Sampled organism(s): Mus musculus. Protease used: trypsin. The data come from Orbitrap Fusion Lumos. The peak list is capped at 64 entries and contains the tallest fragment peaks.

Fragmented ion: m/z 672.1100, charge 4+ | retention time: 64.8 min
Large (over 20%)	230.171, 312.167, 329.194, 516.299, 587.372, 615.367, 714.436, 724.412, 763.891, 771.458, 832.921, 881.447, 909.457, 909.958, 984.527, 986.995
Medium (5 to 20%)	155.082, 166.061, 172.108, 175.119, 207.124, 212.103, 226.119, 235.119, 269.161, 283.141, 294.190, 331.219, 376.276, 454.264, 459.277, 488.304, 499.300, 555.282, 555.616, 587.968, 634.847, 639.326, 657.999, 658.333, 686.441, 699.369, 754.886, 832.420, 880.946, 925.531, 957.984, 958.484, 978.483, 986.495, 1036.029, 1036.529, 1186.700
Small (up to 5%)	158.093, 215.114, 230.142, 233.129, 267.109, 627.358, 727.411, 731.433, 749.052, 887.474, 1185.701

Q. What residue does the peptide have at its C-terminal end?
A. That is arginine (R).

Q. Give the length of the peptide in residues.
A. Its length is 23 residues.

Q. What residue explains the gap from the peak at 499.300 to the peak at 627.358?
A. The residue mass of glutamine (Q) is 128.059, which matches the gap of 128.058.

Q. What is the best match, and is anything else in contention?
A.
1) [TMT6plex]-TQGVVGPGPHEEQRPYPQGLPGR | 99%

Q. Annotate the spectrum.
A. 155.082 (internal GP), 158.093 (y1-NH3), 175.119 (y1), 207.124 (internal PH-CO), 212.103 (internal GPG), 215.114 (y2-NH3), 226.119 (internal PQ), 230.171 (cleaved tag), 235.119 (internal PH), 267.109 (internal HE), 283.141 (internal PQG), 312.167 (y3-NH3), 329.194 (y3), 331.219 (b1), 459.277 (b2), 488.304 (a3), 499.300 (y5), 516.299 (b3), 555.282 (y14^3), 555.616 (y14^3 13C), 587.372 (a4), 615.367 (b4), 627.358 (y6), 634.847 (y11^2), 657.999 (y18^3), 658.333 (y18^3 13C), 686.441 (a5), 699.369 (y12^2), 714.436 (b5), 724.412 (y7), 754.886 (y13-H2O^2), 763.891 (y13^2), 771.458 (b6), 832.420 (y14^2), 832.921 (y14^2 13C), 880.946 (y15^2), 881.447 (y15^2 13C), 887.474 (y8), 909.457 (y16^2), 909.958 (y16^2 13C), 925.531 (b8), 957.984 (y17^2), 958.484 (y17^2 13C), 984.527 (y9), 986.495 (y18^2), 986.995 (y18^2 13C), 1036.029 (y19^2), 1036.529 (y19^2 13C)

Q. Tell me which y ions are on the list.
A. y1, y3, y5, y6, y7, y8, y9, y11, y12, y13, y14, y15, y16, y17, y18 and y19.

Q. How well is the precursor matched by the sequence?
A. Error in ppm: +4.6 (calculated m/z 672.1069).

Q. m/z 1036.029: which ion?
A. Ion: y19^2. m/z: 1036.029. Corresponds to the last 19 residues (VGPGPHEEQRPYPQGLPGR), charge 2+.